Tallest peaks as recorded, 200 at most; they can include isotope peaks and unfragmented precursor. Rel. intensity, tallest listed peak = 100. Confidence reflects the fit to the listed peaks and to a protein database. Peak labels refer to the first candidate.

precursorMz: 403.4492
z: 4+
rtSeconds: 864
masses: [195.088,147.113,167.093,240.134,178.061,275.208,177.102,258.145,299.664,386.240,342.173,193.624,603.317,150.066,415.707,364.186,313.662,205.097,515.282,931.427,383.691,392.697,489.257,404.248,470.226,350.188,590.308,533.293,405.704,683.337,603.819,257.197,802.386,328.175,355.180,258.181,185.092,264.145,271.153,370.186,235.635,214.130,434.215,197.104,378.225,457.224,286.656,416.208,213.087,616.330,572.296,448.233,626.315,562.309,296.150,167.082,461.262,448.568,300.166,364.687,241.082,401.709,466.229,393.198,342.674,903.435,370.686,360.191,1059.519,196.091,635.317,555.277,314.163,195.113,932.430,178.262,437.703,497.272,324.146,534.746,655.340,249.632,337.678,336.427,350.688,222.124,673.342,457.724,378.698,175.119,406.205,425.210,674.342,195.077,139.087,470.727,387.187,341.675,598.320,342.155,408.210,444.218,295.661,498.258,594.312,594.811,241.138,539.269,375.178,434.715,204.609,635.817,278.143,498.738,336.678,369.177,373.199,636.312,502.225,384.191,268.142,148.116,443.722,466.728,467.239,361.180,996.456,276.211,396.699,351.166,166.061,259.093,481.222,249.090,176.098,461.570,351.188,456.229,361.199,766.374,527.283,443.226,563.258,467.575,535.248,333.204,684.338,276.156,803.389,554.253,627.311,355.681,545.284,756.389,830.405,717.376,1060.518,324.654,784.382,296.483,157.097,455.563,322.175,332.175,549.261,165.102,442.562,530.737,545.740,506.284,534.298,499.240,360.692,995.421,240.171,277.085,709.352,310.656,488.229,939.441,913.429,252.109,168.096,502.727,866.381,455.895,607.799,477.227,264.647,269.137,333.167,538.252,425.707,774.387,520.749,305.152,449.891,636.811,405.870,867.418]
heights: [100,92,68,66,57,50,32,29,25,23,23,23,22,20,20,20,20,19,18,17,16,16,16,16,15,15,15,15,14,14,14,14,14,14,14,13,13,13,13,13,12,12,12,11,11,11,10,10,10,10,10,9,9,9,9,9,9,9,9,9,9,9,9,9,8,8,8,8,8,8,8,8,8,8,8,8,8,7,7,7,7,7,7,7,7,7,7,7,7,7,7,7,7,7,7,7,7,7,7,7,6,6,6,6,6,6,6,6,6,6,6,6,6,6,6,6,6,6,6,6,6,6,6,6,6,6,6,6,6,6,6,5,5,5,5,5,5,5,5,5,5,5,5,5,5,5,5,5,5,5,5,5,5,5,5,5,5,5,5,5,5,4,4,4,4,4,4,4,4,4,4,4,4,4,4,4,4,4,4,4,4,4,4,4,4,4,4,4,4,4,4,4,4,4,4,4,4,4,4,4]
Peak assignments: 147.11 (y1) | 275.21 (y2) | 533.29 (y4) | 635.32 (y10²⁺) | 205.10 (b2) | 342.16 (b3) | 555.28 (b5) | 278.14 (b5²⁺) | 830.41 (b7) | 415.71 (b7²⁺) | 466.23 (b8²⁺) | 257.20 (y2-H2O) | 258.18 (y2-NH3) | 386.24 (y3-H2O) | 193.62 (y3-H2O²⁺) | 515.28 (y4-H2O) | 258.15 (y4-H2O²⁺) | 616.33 (y5-CH4SO) | 717.38 (y6-CH4SO) | 603.32 (y10-CH4SO²⁺) | 626.32 (y10-H2O²⁺) | 324.15 (b3-H2O) | 538.25 (b5-NH3) | 269.14 (b5-H2O²⁺) | 457.22 (b8-H2O²⁺) | 530.74 (b9-H2O²⁺) | 177.10 (a2) | 527.28 (a5) | 252.11 (int. GHG) | 351.19 (int. HGR) | 361.20 (int. GRF) | 369.18 (int. EEK-H2O) | 387.19 (int. EEK) | 408.21 (int. GHGR) | 489.26 (int. GRFQ) | 498.26 (int. HGRF) | 148.12 (y1 iso1) | 276.21 (y2 iso1) | 416.21 (b7²⁺ iso1) | 457.72 (b8-H2O²⁺ iso1) | 466.73 (b8²⁺ iso1) | 534.30 (y4 iso1) | 603.82 (y10-CH4SO²⁺ iso1) | 635.82 (y10²⁺ iso1)
Likeliest peptide: FGHGRFQTM(+15.99)EEKK
Certainty: 99%
Mods: oxidation on M9 | Calculated mass: 1609.7671 Da | Precursor mass error: +0.4 ppm | Share of listed intensity explained: 29% | Cleavages seen: 8 of 12 | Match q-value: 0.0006 | Protein: Large ribosomal subunit protein uL3 (RPL3, P39023) | Taxon: Homo sapiens | Precursor neutral mass: 1609.768 Da | Residues the ladder does not order: F1-G2, G4-R5, F6-Q7

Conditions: Sample: Homo sapiens. Recorded for this sample: strain: HEK293T expressing RUNX1-Clu-Myc; genotype: overexpression of RUNX1-Clu-Myc; treatment: MG132 then Lanatoside C; dose: MG132 5 µM; time: MG132 1 h, then Lanatoside C 6 h. Proteins were proteolysed with trypsin. The instrument in this experiment was Orbitrap Fusion Lumos; ions were fragmented by HCD.